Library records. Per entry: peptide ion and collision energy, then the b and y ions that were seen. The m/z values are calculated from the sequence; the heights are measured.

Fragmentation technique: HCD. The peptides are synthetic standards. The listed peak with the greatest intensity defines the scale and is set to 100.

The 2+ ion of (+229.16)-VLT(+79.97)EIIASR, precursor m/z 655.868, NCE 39
329.239 [100.0] (b1)
175.119 [83.0] (y1)
688.399 [47.0] (y6)
559.356 [46.0] (y5)
442.323 [44.0] (b2)
446.272 [30.0] (y4)
333.188 [22.0] (y3)
262.151 [15.0] (y2)
865.463 [14.0] (b5)
752.379 [8.0] (b4)
978.547 [4.0] (b6)

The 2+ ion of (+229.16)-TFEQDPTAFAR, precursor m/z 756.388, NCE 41
662.362 [100.0] (y6)
850.414 [41.0] (b5)
175.119 [32.0] (y1)
331.218 [21.0] (b1)
607.329 [20.0] (b3)
478.286 [14.0] (b2)
735.387 [9.0] (b4)
246.156 [5.0] (y2)
464.262 [5.0] (y4)
393.224 [4.0] (y3)
565.309 [2.0] (y5)
905.448 [2.0] (y8)
1048.515 [2.0] (b7)
1181.559 [2.0] (y10)
777.389 [1.0] (y7)
1034.490 [1.0] (y9)
1119.552 [1.0] (b8)

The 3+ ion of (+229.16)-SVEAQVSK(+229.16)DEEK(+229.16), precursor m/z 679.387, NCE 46
545.313 [100.0] (b3)
317.202 [84.0] (b1)
376.276 [62.0] (y1)
744.409 [61.0] (b5)
616.350 [56.0] (b4)
416.271 [48.0] (b2)
843.477 [16.0] (b6)
634.361 [12.0] (y3)
1193.678 [8.0] (y6)
505.318 [7.0] (y2)
646.877 [5.0] (y7++)
1292.746 [5.0] (y7)
746.425 [4.0] (y9++)
749.388 [4.0] (y4)
930.509 [4.0] (b7)
1106.646 [3.0] (y5)

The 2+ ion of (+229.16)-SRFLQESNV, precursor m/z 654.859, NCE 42
495.782 [100.0] (b6++)
431.261 [74.1] (b5++)
539.298 [61.1] (b7++)
596.320 [55.6] (b8++)
733.456 [29.6] (b4)
232.129 [24.1] (y2)
367.232 [24.1] (b4++)
473.303 [24.1] (b2)
861.514 [20.4] (b5)
990.557 [18.5] (b6)
118.086 [13.0] (y1)
317.202 [13.0] (b1)
1077.589 [11.1] (b7)
620.372 [9.3] (b3)
1191.632 [7.4] (b8)
319.161 [3.7] (y3)

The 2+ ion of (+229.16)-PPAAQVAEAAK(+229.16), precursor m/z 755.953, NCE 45
376.276 [100.0] (y1)
694.409 [96.0] (b5)
566.350 [72.0] (b4)
495.313 [68.0] (b3)
518.350 [67.0] (y3)
447.313 [57.0] (y2)
718.430 [39.0] (y5)
793.477 [35.0] (b6)
647.393 [30.0] (y4)
993.557 [26.0] (b8)
817.498 [22.0] (y6)
327.223 [21.0] (b1)
864.514 [21.0] (b7)
1184.684 [12.0] (y10)
1016.594 [9.0] (y8)
945.557 [8.0] (y7)
1064.594 [8.0] (b9)
424.276 [6.0] (b2)
1087.631 [3.0] (y9)
1135.631 [3.0] (b10)

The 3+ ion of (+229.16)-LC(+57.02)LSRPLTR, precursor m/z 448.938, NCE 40
486.303 [100.0] (y4)
503.285 [82.0] (b2)
175.119 [72.0] (y1)
343.254 [47.0] (b1)
616.369 [22.0] (b3)
389.251 [19.0] (y3)
430.255 [19.0] (b5++)
276.167 [16.0] (y2)
501.779 [13.0] (y8++)
703.401 [13.0] (b4)
243.655 [9.0] (y4++)
585.847 [8.0] (b8++)
478.781 [7.0] (b6++)
535.323 [6.0] (b7++)
421.764 [5.0] (y7++)
321.706 [2.0] (y5++)
365.222 [2.0] (y6++)
729.437 [1.0] (y6)
956.555 [1.0] (b6)
1002.551 [1.0] (y8)

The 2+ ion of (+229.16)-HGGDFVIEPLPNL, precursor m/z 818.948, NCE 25
343.198 [100.0] (y3)
1294.699 [55.0] (b10)
1084.562 [40.0] (b8)
553.334 [21.0] (y5)
591.311 [15.0] (b9++)
955.520 [15.0] (b7)
842.436 [13.0] (b6)
542.785 [11.0] (b8++)
246.145 [5.0] (y2)
421.722 [5.0] (b6++)
647.853 [5.0] (b10++)
478.264 [4.0] (b7++)
596.299 [4.0] (b4)
682.377 [3.0] (y6)
743.367 [3.0] (b5)
367.229 [2.0] (b1)
456.282 [2.0] (y4)
1181.615 [2.0] (b9)
696.380 [1.0] (b11++)

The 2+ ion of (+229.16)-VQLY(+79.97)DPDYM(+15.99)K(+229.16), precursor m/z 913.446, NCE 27
928.438 [100.0] (b5)
898.454 [82.0] (y5)
329.239 [41.0] (b1)
686.374 [39.0] (y3)
1140.518 [30.0] (b7)
457.297 [24.0] (b2)
376.276 [14.0] (y1)
570.381 [12.0] (b3)
813.411 [9.0] (b4)
1013.481 [6.0] (y6)
523.311 [5.0] (y2)
1369.595 [5.0] (y8)
1256.511 [4.0] (y7)
1450.616 [3.0] (b9)
1497.653 [2.0] (y9)
749.330 [1.0] (y9++)

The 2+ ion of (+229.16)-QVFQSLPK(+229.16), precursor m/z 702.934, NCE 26
473.328 [100.0] (y2)
932.540 [44.0] (b6)
358.229 [41.0] (b1)
457.297 [38.0] (b2)
948.572 [31.0] (y6)
673.445 [24.0] (y4)
732.424 [23.0] (b4)
819.456 [23.0] (b5)
1047.640 [21.0] (y7)
604.366 [18.0] (b3)
801.503 [15.0] (y5)
586.413 [10.0] (y3)
376.276 [6.0] (y1)

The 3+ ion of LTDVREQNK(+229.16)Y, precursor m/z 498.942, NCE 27
640.843 [100.0] (y8++)
691.367 [95.0] (y9++)
583.330 [36.0] (y7++)
215.139 [9.0] (b2)
533.796 [6.0] (y6++)
182.081 [5.0] (y1)
657.372 [4.0] (b9++)
539.339 [3.0] (y2)
653.382 [2.0] (y3)
330.166 [1.0] (b3)
781.441 [1.0] (y4)
910.483 [1.0] (y5)

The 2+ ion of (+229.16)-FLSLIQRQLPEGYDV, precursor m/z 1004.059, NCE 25
945.520 [100.0] (b14++)
679.293 [52.7] (y6)
777.964 [43.6] (b11++)
1328.825 [32.7] (b9)
888.006 [30.9] (b13++)
664.916 [14.6] (b9++)
490.323 [10.9] (b2)
377.239 [9.1] (b1)
690.439 [9.1] (b4)
803.523 [9.1] (b5)
806.475 [9.1] (b12++)
931.581 [7.3] (b6)
1076.537 [7.3] (y9)
1204.596 [5.5] (y10)
1630.880 [5.5] (y14)
577.355 [3.6] (b3)

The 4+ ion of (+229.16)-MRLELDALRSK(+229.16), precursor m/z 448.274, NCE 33
494.278 [100.0] (b6++)
402.269 [93.0] (y5++)
516.324 [46.0] (y7++)
529.797 [44.0] (b7++)
459.782 [41.0] (y6++)
463.308 [37.0] (y2)
580.845 [18.0] (y8++)
443.262 [17.0] (b9+++)
380.223 [16.0] (b4++)
259.160 [15.0] (b2++)
376.276 [15.0] (y1)
586.339 [10.0] (b8++)
637.388 [10.0] (y9++)
361.211 [6.0] (b1)
472.273 [5.0] (b10+++)
436.765 [4.0] (b5++)
232.158 [3.0] (y2++)
366.750 [3.0] (y4++)
310.208 [2.0] (y3++)
315.702 [1.0] (b3++)
477.294 [1.0] (y10+++)
1058.587 [1.0] (b7)

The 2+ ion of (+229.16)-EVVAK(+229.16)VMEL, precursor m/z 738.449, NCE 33
672.902 [100.0] (b8++)
608.380 [66.0] (b7++)
542.860 [55.0] (b6++)
359.213 [37.0] (b1)
493.326 [37.0] (b5++)
458.281 [31.0] (b2)
557.350 [25.0] (b3)
1018.617 [21.0] (y7)
919.548 [20.0] (y6)
1117.685 [17.0] (y8)
628.387 [13.0] (b4)
848.511 [10.0] (y5)
985.645 [3.0] (b5)

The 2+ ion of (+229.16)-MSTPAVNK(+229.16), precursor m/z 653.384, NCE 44
361.211 [100.0] (b1)
448.243 [96.0] (b2)
490.319 [72.0] (y2)
376.276 [65.0] (y1)
757.477 [65.0] (y5)
549.290 [62.0] (b3)
717.380 [34.0] (b5)
589.387 [30.0] (y3)
816.449 [14.0] (b6)
660.424 [12.0] (y4)
945.557 [12.0] (y7)
858.525 [7.0] (y6)
930.492 [6.0] (b7)
379.242 [3.0] (y5++)
646.343 [2.0] (b4)